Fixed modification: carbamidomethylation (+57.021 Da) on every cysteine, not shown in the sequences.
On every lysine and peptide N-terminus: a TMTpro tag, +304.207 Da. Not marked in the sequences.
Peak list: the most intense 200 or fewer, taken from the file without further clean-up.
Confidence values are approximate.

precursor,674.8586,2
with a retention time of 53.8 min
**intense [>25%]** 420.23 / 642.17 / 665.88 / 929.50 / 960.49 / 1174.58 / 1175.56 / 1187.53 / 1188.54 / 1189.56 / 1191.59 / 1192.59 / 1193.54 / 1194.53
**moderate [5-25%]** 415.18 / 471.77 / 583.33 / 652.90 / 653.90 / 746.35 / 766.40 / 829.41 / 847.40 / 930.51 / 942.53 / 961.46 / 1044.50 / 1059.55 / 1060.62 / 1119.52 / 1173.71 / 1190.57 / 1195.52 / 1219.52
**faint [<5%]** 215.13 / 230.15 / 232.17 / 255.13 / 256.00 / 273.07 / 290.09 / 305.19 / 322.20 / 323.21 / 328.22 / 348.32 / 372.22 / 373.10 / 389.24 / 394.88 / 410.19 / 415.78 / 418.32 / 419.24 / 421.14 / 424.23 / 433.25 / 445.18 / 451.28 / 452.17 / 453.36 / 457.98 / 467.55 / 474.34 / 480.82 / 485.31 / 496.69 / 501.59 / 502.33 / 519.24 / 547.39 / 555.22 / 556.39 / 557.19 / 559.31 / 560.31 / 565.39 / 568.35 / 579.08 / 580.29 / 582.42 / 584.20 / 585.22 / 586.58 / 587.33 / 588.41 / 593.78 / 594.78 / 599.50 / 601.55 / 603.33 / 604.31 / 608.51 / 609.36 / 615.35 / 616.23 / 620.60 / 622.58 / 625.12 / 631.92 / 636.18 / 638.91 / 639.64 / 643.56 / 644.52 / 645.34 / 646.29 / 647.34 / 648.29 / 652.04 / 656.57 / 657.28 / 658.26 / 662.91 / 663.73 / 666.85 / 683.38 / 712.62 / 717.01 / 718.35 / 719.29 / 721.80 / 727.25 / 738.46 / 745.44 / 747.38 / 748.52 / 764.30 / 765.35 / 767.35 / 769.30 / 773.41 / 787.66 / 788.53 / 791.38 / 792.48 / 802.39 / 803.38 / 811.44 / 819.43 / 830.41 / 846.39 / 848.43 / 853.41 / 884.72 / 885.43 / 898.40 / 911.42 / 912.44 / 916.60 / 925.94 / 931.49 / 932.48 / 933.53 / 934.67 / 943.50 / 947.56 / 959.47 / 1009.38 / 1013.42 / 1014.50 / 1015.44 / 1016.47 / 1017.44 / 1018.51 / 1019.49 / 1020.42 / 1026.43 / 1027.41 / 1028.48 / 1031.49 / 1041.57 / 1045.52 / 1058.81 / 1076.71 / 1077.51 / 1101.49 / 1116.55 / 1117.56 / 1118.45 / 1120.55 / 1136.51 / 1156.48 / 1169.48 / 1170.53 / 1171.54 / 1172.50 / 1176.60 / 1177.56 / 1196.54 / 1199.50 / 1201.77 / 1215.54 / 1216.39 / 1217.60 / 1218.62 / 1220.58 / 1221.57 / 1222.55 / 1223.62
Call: DYYTLVDR, 0.99
Modifications: only the fixed ones
Molecular formula: C55[13C]7H94N12[15N]2O19
Calculated mass: 1347.6995 Da
Intensity explained: 40%
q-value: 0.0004
Protein match: Retinol-binding protein 3 (RBP3, P10745)
Species: Homo sapiens
Stretches of unproven order: none
Fragment ions:
mz,ion
389.24,y3
502.33,y4
603.33,y5
766.40,y6
929.50,y7
420.23,b1
583.33,b2
746.35,b3
847.40,b4
960.49,b5
1059.55,b6
1174.58,b7
273.07,y2-NH3
372.22,y3-NH3
485.31,y4-NH3
829.41,b4-H2O
942.53,b5-H2O
932.48,a5
665.88,p-H2O²⁺
373.10,y3-NH3 iso1
421.14,b1 iso1
584.20,b2 iso1
604.31,y5 iso1
747.38,b3 iso1
767.35,y6 iso1
830.41,b4-H2O iso1
848.43,b4 iso1
930.51,y7 iso1
943.50,b5-H2O iso1
961.46,b5 iso1
1060.62,b6 iso1
1175.56,b7 iso1

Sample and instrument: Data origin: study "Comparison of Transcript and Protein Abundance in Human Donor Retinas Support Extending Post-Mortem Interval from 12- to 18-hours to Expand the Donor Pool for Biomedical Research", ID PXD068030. Sample organism: Homo sapiens. The study tested whether extending the post-mortem interval from 12 to 18 hours changes transcript and protein abundance in human donor retinas. Paired eyes from 7 donors were used: the right eye retina was preserved at 12 hours and the left eye at 18 hours. Proteins were measured by TMTpro 16-plex quantitative proteomics, with all samples in one multiplex split into high-pH fractions. The sample: material: retina (macular punch inferior to fovea); mixed in multiplex: post-mortem interval 12 h and 18 h, 7 donors; fraction: high pH fraction 20% acetonitrile. The proteins underwent trypsin digestion. Instrument used: Orbitrap Eclipse. Fragmentation used: CID. Expect fragment mass errors of up to 0.5 m/z.